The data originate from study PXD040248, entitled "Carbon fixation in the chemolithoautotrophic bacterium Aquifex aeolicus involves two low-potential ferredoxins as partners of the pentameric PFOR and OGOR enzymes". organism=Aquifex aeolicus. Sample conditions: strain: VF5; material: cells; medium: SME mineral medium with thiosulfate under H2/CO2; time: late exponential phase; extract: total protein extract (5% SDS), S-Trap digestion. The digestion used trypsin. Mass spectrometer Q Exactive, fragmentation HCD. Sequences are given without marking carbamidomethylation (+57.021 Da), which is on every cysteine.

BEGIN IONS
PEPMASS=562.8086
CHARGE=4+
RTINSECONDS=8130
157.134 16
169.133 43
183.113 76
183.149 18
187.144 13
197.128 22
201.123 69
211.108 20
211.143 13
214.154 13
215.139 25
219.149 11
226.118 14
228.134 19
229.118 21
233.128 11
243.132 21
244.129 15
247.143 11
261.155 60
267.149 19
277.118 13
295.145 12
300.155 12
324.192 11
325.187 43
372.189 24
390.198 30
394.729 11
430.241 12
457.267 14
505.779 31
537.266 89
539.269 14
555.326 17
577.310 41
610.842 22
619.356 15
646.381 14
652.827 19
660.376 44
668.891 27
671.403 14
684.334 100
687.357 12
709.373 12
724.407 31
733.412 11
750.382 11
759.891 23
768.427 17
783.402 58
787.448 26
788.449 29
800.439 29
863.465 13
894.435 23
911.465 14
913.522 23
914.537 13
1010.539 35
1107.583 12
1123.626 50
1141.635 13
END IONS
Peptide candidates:
- EVLEGIHLHLPVQVFFENK (prob. 0.99)
Molecular formula: C106H162N26O28 | Monoisotopic mass: 2247.2052 Da | Backbone bonds with an ion: 10 of 18 | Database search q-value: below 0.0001 | Protein: Type 2 topoisomerase subunit B (gyrB, O67137) | Location: 682-700 | Protein's organism: Aquifex aeolicus | Precursor neutral mass: 2247.205 Da | Stretches of unproven order: E1-V2, L3-H9, N18-K19
Peak identities: [(169.133, "PV-CO internal"), (183.149, "LP-CO internal"), (197.128, "PV internal"), (201.123, "a2"), (211.108, "b2-H2O"), (211.143, "LP internal"), (215.139, "LE-CO internal"), (219.149, "VF-CO internal"), (228.134, "VQ internal"), (229.118, "b2"), (243.132, "LE internal"), (244.129, "y2-NH3"), (247.143, "VF internal"), (261.155, "y2"), (267.149, "FF-CO internal"), (277.118, "FE internal"), (295.145, "FF internal"), (300.155, "LEG internal"), (324.192, "b3-H2O"), (325.187, "PVQ internal"), (372.189, "y3-H2O"), (390.198, "y3"), (505.779, "y17 4+"), (537.266, "y4"), (610.842, "y10 2+"), (660.376, "b12-H2O 2+"), (684.334, "y5"), (724.407, "b13-H2O 2+"), (733.412, "b13 2+"), (783.402, "y6"), (894.435, "y7-NH3"), (911.465, "y7"), (1010.539, "y8"), (1107.583, "y9"), (1123.626, "b10-H2O"), (1141.635, "b10")]